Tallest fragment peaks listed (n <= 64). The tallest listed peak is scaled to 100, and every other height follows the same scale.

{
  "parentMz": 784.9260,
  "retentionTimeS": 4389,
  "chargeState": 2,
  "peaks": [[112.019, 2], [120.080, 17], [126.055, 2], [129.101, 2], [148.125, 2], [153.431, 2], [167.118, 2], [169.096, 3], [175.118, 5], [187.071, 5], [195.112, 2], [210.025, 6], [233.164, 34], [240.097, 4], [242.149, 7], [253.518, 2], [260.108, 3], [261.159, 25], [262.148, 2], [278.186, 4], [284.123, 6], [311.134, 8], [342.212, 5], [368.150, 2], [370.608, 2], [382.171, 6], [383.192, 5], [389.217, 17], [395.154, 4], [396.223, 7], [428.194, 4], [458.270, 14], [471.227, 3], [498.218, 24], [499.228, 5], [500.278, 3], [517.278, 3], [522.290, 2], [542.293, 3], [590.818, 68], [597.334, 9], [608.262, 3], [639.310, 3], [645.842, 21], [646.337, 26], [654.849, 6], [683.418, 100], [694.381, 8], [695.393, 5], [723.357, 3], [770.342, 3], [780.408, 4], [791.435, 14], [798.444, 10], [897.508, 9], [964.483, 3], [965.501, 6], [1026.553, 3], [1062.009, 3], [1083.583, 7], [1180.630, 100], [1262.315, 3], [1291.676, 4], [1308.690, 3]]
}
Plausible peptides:
* FLQPGEVDPKPVSR, probability 99%
Chemical formula: C71H113N19O21 | Calculated mass: 1567.8358 Da | Precursor error: +1.0 ppm | Share of listed intensity explained: 77% | Cleavages seen: 10 of 13 | Measured neutral mass: 1567.837 Da
Fragment assignments: 120.080 [imm(F)] | 175.118 [y1] | 187.071 [internal GE] | 233.164 [a2] | 242.149 [internal LQ] | 261.159 [b2] | 262.148 [y2] | 284.123 [internal PGE] | 383.192 [internal PGEV] | 389.217 [b3] | 396.223 [internal LQPG] | 458.270 [y4] | 498.218 [internal PGEVD] | 542.293 [y10²⁺] | 590.818 [y11²⁺] | 645.842 [b12-NH3²⁺] | 646.337 [y12-NH3²⁺] | 654.849 [y12²⁺] | 683.418 [y6] | 798.444 [y7] | 897.508 [y8] | 1026.553 [y9] | 1083.583 [y10] | 1180.630 [y11] | 1308.690 [y12]

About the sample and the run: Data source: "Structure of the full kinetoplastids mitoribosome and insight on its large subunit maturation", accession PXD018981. The study covers Leishmania tarentolae and Trypanosoma cruzi cruzi. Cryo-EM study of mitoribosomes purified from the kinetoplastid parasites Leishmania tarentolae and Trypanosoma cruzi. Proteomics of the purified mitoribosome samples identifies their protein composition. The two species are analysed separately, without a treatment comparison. Protein digestion was performed with trypsin. Analysis was carried out on Q Exactive.